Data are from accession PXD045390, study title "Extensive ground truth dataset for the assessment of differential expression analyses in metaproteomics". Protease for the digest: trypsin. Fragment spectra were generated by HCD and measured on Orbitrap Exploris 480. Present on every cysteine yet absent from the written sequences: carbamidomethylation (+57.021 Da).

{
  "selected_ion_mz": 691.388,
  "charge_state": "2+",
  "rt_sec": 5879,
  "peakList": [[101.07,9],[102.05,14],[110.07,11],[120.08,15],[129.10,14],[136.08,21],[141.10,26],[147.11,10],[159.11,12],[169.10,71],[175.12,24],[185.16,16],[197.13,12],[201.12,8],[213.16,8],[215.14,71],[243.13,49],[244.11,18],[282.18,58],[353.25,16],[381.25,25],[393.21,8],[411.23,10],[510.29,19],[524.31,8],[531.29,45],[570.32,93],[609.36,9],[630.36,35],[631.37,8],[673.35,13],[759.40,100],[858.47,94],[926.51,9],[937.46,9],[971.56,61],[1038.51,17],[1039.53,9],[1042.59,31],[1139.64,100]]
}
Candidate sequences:
1. IEPALVEVGLADR (99%)
Modifications: none
Formula: C61H104N16O20
Theoretical neutral mass: 1380.7613 Da
Bond coverage: 8 of 12
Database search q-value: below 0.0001
Observed mass: 1380.761 Da
What each peak is: 175.12 [y1], 531.29 [y5], 630.36 [y6], 759.40 [y7], 858.47 [y8], 971.56 [y9], 1042.59 [y10], 1139.64 [y11], 570.32 [y11²⁺], 243.13 [b2], 411.23 [b4], 524.31 [b5], 393.21 [b4-H2O], 215.14 [a2], 141.10 [int(PA-CO)], 169.10 [int(PA)], 185.16 [int(LV-CO)], 213.16 [int(LV)], 282.18 [int(PAL)], 381.25 [int(PALV)], 510.29 [int(PALVE)], 609.36 [int(PALVEV)], 102.05 [immonium E]